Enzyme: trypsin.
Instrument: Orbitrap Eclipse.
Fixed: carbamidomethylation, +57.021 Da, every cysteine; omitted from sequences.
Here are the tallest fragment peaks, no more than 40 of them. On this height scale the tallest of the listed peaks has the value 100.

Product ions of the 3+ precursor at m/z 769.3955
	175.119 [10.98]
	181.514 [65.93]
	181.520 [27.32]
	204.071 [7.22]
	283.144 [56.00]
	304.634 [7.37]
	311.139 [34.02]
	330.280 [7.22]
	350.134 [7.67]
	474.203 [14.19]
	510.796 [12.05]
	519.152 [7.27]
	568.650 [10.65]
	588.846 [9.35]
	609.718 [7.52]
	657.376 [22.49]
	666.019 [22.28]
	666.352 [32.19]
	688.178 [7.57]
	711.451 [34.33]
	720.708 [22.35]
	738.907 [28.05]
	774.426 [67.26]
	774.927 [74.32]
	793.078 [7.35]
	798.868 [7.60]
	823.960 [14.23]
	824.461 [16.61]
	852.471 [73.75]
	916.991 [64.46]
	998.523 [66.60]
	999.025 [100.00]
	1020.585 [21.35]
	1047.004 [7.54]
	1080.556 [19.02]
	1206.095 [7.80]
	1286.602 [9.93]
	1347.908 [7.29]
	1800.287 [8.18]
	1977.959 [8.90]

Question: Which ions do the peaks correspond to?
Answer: y(1)+ +R 175.119 | y(7)+ 711.451 | y(10)+ +PPD 1020.585 | y(10)++ 510.796 | y(11)++ +R 588.846 | y(12)++ +H 657.376 | y(13)++ +Y 738.907 | y(14)++ +A 774.426 | y(15)++ +V 823.960 | y(16)++ +G 852.471 | y(17)++ +E 916.991 | y(18)++ +Y 998.523 | y(18)+++ 666.019 | b(2)+ +FY 311.139 | b(3)+ +Y 474.203 | b(10)+ 1286.602 | a(2)+ 283.144 | internal YEG 350.134 | y(18)+++ iso1 666.352 | y(14)++ iso1 774.927 | y(15)++ iso1 824.461 | y(18)++ iso1 999.025

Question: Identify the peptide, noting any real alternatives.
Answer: FYYEGVAYHRPPDGGPVLLR
Confidence: 99%